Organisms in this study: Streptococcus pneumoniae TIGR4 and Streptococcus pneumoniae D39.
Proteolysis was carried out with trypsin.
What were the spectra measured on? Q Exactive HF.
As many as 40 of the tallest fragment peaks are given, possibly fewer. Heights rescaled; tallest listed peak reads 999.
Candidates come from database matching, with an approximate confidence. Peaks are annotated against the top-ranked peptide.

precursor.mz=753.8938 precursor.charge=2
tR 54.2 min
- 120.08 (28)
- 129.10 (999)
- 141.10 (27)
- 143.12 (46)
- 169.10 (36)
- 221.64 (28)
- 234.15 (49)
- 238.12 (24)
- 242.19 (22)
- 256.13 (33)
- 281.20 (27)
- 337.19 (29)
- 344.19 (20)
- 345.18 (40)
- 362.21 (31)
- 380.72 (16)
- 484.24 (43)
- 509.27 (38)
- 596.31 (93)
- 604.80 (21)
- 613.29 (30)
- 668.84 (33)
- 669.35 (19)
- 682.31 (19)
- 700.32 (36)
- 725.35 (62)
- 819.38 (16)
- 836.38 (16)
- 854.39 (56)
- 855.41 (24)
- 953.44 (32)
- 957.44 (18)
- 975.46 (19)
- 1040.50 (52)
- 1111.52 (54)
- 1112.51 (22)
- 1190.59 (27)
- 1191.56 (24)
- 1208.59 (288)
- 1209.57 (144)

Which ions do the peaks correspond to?
imm(F): 120.08
y1-H2O: 129.10
a2: 143.12
y2: 234.15
int PAS: 256.13
b3-H2O: 281.20
y3-H2O: 344.19
y3-NH3: 345.18
y3: 362.21
y4: 509.27
y5: 596.31
y11++: 604.80
int PASVEE: 613.29
y12++: 668.84
y6: 725.35
y7-H2O: 836.38
y7: 854.39
y9: 1040.50
y10: 1111.52
y11-H2O: 1190.59
y11-NH3: 1191.56
y11: 1208.59

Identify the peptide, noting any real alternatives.
GLKPASVEESFQSK 0.99

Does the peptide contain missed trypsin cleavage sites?
Zero.

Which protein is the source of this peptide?
DEAD-box ATP-dependent RNA helicase CshA (cshA, P0A4D7, Streptococcus pneumoniae), residues 364 to 377.

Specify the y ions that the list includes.
y2, y3, y4, y5, y6, y7, y9, y10, y11 and y12.